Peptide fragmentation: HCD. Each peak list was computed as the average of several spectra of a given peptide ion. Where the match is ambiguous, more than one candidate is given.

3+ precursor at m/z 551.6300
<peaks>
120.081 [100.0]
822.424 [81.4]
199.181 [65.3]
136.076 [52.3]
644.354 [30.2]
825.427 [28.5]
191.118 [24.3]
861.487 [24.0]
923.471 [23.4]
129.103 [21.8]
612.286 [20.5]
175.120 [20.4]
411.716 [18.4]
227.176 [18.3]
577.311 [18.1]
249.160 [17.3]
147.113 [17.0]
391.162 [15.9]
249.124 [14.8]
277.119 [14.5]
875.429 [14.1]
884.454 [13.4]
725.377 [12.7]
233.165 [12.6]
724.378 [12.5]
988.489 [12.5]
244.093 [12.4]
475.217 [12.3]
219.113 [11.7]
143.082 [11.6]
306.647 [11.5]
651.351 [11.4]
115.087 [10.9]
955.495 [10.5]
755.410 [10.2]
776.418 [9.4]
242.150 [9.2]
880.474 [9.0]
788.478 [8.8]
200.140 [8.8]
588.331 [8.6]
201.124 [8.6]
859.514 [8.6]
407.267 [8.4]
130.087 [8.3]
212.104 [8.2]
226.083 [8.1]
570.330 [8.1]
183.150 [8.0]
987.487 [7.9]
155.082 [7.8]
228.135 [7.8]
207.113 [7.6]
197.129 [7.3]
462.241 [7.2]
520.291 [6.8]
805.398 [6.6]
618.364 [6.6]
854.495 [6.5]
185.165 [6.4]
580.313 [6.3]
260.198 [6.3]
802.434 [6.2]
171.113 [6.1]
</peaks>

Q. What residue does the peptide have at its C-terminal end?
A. That is arginine (R).

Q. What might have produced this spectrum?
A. ILFENLTPLHANS(fo)R (confidence 99%)

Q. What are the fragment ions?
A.
120.081 immonium F
822.424 y7
199.181 a2
923.471 y8
612.286 y5
175.120 y1
411.716 y7 2+
227.176 b2
391.162 internal FEN
725.377 y6
306.647 y5 2+
462.241 y8 2+
805.398 y7-NH3